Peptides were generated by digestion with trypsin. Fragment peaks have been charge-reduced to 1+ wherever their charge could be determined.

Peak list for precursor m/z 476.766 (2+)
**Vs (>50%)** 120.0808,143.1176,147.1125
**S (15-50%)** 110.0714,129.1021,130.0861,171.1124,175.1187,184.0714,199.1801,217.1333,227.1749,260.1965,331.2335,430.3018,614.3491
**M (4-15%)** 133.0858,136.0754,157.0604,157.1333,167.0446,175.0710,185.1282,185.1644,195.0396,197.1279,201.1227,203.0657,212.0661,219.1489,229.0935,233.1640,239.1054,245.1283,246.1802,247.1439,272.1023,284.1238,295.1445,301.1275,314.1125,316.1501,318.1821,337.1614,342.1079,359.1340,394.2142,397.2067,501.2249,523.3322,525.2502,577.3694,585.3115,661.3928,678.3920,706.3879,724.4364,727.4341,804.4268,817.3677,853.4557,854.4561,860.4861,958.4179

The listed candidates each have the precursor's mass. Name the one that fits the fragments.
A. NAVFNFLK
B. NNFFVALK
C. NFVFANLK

Chosen: B (NNFFVALK). Number of matched b and y ions: 2 for A, 7 for B and 2 for C.

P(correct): 0.99
Peaks accounted for:
120.0808  Imm-F
147.1125  y_1
129.1021  y_1-H2O
130.0861  y_1-NH3
331.2335  y_3
430.3018  y_4
260.1965  y_2
577.3694  y_5
229.0935  b_2
212.0661  b_2-NH3
318.1821  FVA internal
394.2142  FFV internal
724.4364  y_6
359.1340  b_3-NH3